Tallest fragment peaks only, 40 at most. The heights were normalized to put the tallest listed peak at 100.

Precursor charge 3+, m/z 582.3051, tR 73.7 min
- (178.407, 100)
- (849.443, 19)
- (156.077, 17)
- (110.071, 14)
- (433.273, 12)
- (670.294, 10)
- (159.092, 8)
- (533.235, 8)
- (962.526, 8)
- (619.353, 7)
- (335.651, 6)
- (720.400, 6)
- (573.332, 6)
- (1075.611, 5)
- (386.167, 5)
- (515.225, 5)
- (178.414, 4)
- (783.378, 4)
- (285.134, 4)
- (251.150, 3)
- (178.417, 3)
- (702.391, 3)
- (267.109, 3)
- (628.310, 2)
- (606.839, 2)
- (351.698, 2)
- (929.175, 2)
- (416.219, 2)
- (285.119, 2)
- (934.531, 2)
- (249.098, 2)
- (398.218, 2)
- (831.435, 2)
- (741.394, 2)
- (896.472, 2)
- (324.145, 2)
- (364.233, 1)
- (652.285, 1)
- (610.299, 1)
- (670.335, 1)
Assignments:
- 110.071: imm(H)
- 156.077: y1
- 159.092: imm(W)
- 251.150: int. LH
- 267.109: y2-H2O
- 285.119: y2
- 285.134: int. HF
- 335.651: y5 2+
- 364.233: int. ILH
- 386.167: y3
- 398.218: int. LHF
- 433.273: b1
- 515.225: y4-H2O
- 533.235: y4
- 606.839: b7 2+
- 619.353: b2
- 652.285: y5-H2O
- 670.294: y5
- 702.391: b3-H2O
- 720.400: b3
- 783.378: y6
- 831.435: b4-H2O
- 849.443: b4
- 934.531: a5
- 962.526: b5
- 1075.611: b6
Interpretation: (tmtpro)-QWTEILHFTEH
How sure: almost certain, 99%
Molecular formula: C75[13C]7H118N18[15N]2O22 | Cleavages seen: 10 of 10 | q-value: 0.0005 | From protein: Pre-mRNA-processing factor 19 (PRPF19, Q9UMS4) | Taxon: Homo sapiens

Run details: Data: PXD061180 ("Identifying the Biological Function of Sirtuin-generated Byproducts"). Origin (species): Homo sapiens. Recorded for this sample: strain: HCT116; material: cell lysate; extract: soluble fraction after 48-58 °C heat gradient; multiplexed treatments: water control, O-acetyl-ADP-ribose, ADP-ribose, nicotinamide, NAD, AMP (1 mM each). The sample was digested using trypsin. The measurements used Orbitrap Fusion Lumos as the mass spectrometer and HCD for fragmentation.